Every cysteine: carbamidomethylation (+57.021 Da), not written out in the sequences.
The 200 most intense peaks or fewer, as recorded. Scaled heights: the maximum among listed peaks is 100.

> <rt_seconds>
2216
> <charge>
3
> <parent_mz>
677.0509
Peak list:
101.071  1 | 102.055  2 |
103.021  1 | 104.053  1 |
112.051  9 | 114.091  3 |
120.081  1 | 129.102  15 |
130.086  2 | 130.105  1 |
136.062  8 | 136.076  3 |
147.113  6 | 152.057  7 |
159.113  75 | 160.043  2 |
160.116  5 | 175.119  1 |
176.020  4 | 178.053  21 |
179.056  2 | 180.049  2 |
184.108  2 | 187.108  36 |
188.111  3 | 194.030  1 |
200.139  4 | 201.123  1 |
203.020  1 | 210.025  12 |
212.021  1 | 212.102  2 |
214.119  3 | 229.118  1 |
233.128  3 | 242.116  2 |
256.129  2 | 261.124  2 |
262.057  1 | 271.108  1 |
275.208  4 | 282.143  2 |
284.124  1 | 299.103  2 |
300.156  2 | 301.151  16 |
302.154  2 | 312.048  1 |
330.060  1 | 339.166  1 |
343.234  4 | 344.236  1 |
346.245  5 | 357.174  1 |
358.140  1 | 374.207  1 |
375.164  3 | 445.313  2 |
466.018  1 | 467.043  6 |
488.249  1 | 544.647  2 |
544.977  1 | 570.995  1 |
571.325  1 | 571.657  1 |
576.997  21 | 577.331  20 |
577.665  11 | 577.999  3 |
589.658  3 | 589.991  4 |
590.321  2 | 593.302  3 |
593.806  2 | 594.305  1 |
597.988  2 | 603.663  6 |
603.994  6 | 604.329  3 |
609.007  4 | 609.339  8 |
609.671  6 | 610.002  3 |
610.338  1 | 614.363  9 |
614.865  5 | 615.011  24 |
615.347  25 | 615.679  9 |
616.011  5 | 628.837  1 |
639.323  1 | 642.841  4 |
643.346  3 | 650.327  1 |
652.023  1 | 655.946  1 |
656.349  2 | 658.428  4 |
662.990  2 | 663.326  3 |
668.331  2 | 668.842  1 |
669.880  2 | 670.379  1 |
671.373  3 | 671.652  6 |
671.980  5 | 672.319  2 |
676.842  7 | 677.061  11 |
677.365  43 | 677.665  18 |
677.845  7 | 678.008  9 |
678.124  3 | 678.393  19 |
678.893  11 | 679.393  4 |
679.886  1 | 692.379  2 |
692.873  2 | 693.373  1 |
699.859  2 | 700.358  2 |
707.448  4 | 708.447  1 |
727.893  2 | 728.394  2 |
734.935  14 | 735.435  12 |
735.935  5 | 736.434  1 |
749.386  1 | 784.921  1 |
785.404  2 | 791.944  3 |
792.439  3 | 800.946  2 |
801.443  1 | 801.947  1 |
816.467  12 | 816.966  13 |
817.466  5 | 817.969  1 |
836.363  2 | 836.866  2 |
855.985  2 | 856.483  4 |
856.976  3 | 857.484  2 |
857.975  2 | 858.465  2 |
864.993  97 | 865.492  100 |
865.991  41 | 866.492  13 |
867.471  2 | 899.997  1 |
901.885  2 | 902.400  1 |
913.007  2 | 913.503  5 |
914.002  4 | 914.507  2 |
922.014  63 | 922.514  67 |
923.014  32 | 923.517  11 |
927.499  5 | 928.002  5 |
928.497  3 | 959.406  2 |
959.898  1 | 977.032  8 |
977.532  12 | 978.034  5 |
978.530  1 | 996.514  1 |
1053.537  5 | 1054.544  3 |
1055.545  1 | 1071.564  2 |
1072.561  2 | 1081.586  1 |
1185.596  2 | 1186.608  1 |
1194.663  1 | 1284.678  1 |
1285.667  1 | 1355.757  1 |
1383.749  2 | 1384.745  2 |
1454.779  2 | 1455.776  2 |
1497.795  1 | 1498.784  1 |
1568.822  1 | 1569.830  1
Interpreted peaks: immonium Q = 101.071, y1-H2O+ = 129.102, y1-NH3+ = 130.086, y1-H2O+ 13C = 130.105, immonium Y = 136.076, y1+ = 147.113, a2+ = 159.113, a2+ 13C = 160.116, internal NP-CO = 184.108, b2+ = 187.108, b2+ 13C = 188.111, internal AK = 200.139, internal LD-CO = 201.123, internal NP = 212.102, internal VN = 214.119, internal LD = 229.118, internal PY-CO = 233.128, internal PY = 261.124, y2+ = 275.208, b3-NH3+ = 284.124, b3+ = 301.151, b3+ 13C = 302.154, y3+ = 346.245, internal PYL = 374.207, internal NPY = 375.164, y4+ = 445.313, internal NPYL = 488.249, y15+++ = 576.997, y15+++ 13C = 577.331, y15+++ 13C2 = 577.665, y15+++ 13C3 = 577.999, y11++ = 614.363, y11++ 13C = 614.865, y16+++ = 615.011, y16+++ 13C = 615.347, y16+++ 13C2 = 615.679, y16+++ 13C3 = 616.011, b11++ = 628.837, y6+ = 658.428, y12-NH3++ = 669.880, y12-NH3++ 13C = 670.379, precursor-NH3+++ = 671.373, y13++ = 734.935, y13++ 13C = 735.435, y13++ 13C2 = 735.935, y13++ 13C3 = 736.434, y14++ = 816.467, y14++ 13C = 816.966, y14++ 13C2 = 817.466, y14++ 13C3 = 817.969, y15-H2O++ = 855.985, y15-NH3++ = 856.483, y15++ = 864.993, y15++ 13C = 865.492, y15++ 13C2 = 865.991, y15++ 13C3 = 866.492, y16-H2O++ = 913.007, y16-NH3++ = 913.503, y16-NH3++ 13C = 914.002, y16-NH3++ 13C2 = 914.507, y16++ = 922.014, y16++ 13C = 922.514, y16++ 13C2 = 923.014, y16++ 13C3 = 923.517
Match: SVNPYLQGQRLDNVVAKK 0.99
Modified residues: none; Elemental formula: C89H149N27O27; Matched intensity: 65%; Cleavages seen: 11 of 17; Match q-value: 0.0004; Protein: Neuroendocrine protein 7B2 (SCG5, P05408); Position in protein: 182-199

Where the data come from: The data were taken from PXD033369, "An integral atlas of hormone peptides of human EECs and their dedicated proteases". The sample under study is from Homo sapiens. Protein digestion was performed with trypsin. Data were collected on Orbitrap Exploris 480.